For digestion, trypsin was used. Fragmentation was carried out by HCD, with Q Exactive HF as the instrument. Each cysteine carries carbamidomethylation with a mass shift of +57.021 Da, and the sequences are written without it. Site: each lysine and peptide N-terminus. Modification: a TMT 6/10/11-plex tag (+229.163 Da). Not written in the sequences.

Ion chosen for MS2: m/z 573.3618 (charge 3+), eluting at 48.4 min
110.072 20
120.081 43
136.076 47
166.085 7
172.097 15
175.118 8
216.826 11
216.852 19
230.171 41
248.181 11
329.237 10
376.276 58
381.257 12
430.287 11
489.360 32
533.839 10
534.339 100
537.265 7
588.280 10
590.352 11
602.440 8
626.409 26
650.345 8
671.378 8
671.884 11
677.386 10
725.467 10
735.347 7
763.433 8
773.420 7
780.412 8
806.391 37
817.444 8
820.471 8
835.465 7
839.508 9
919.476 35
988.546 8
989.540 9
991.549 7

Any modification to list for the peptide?
The answer is no.

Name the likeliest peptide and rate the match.
SLPVVNYNLLK 99%

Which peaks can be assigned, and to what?
376.276 -> y1; 489.360 -> y2; 602.440 -> y3; 430.287 -> b2; 626.409 -> b4; 725.467 -> b5; 839.508 -> b6; 136.076 -> Y immonium; 230.171 -> intact tag

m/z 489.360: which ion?
m/z 489.360 is labelled y2, which refers to the last 2 residues (LK), charge 1+.